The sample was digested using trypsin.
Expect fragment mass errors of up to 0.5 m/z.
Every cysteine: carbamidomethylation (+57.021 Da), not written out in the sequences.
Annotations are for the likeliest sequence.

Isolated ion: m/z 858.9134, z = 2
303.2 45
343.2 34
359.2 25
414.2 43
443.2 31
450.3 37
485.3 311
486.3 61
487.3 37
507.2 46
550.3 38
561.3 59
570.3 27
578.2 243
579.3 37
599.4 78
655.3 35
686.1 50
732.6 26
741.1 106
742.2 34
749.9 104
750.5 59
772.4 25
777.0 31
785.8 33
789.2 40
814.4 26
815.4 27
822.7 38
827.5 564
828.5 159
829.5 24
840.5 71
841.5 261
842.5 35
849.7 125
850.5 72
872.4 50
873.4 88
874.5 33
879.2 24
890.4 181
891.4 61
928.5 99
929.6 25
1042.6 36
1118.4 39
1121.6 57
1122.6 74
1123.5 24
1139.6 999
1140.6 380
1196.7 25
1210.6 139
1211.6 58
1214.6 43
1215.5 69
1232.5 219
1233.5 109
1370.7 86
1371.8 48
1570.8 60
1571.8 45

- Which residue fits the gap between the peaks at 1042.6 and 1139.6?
  The two peaks differ by 97.0; this matches proline (P), residue mass 97.1.

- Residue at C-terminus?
  Lysine, i.e. K.

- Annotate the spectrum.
  y4 (485.3), y5 (599.4), y7 (827.5), y8 (928.5), y9 (1042.6), y10 (1139.6), y10(2+) (570.3), y11 (1210.6), y12 (1370.7), y13(2+) (749.9), b4 (507.2), b5 (578.2), b8 (890.4), b10 (1118.4), b11 (1232.5), b14 (1570.8), y10-18 (1121.6), y10-17 (1122.6), y13-18(2+) (741.1), b5-17 (561.3), b7-17 (772.4), b8-18 (872.4), b8-17 (873.4), b11-18 (1214.6), b11-17 (1215.5), a5 (550.3), prec-18(2+) (849.7), y4 iso1 (486.3), b5 iso1 (579.3), y7 iso1 (828.5), b8-17 iso1 (874.5), b8 iso1 (891.4), y8 iso1 (929.6), y10-17 iso1 (1123.5), y10 iso1 (1140.6), y11 iso1 (1211.6), b11 iso1 (1233.5), y12 iso1 (1371.8), b14 iso1 (1571.8)

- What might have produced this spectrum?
  1) AFQCAPNTPMNPQIK [99%]

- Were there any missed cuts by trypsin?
  No site was missed.

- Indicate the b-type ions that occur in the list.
  b4, b5, b8, b10, b11 and b14.

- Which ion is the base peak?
  m/z 1139.6 represents y10, namely the last 10 residues (PNTPMNPQIK), charge 1+.

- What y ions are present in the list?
  y4, y5, y7, y8, y9, y10, y11, y12 and y13.